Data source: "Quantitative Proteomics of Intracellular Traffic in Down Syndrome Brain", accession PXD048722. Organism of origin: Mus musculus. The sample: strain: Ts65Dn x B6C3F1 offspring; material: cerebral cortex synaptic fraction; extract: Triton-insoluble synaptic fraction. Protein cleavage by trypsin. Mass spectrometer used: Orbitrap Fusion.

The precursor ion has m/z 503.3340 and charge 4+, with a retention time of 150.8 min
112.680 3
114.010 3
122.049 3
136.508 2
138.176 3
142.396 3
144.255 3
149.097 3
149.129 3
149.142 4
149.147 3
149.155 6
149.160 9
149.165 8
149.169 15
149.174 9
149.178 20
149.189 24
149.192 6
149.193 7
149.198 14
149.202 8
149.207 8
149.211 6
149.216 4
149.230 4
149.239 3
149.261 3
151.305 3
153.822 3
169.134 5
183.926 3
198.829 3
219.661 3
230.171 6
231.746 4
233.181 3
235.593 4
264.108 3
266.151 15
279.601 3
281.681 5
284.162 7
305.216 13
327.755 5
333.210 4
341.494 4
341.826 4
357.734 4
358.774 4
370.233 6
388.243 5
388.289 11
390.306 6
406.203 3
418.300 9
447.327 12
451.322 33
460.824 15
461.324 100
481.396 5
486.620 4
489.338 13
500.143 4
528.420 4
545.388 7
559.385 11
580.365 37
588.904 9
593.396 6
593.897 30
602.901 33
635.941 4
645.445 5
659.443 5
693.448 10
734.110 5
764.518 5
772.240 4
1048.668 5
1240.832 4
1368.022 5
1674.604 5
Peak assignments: 451.322 -> y1 | 580.365 -> y2 | 693.448 -> y3 | 418.300 -> b1 | 489.338 -> b2 | 461.324 -> b3^2 | 559.385 -> b5^2 | 602.901 -> b6^2 | 659.443 -> b7^2 | 281.681 -> y2-H2O^2 | 593.897 -> b6-H2O^2 | 390.306 -> a1 | 266.151 -> internal-PVS-H2O | 284.162 -> internal-PVS | 305.216 -> cleaved tag
Shortlist:
1) (+304.21)-IAK(+304.21)PVSLLEK(+304.21) (confidence 0.99)
Mods: a TMTpro tag on the N-terminus, a TMTpro tag on K3 and a TMTpro tag on K10; Molecular formula: C75[13C]21H167N15[15N]6O23; Monoisotopic mass: 2009.3070 Da; Precursor error: -0.1 ppm; Explained intensity: 46%; Bonds covered: 8 of 9; Protein: Myc box-dependent-interacting protein 1 (Bin1, O08539); Position in protein: 171-180; Species: Mus musculus; Observed mass: 2009.307 Da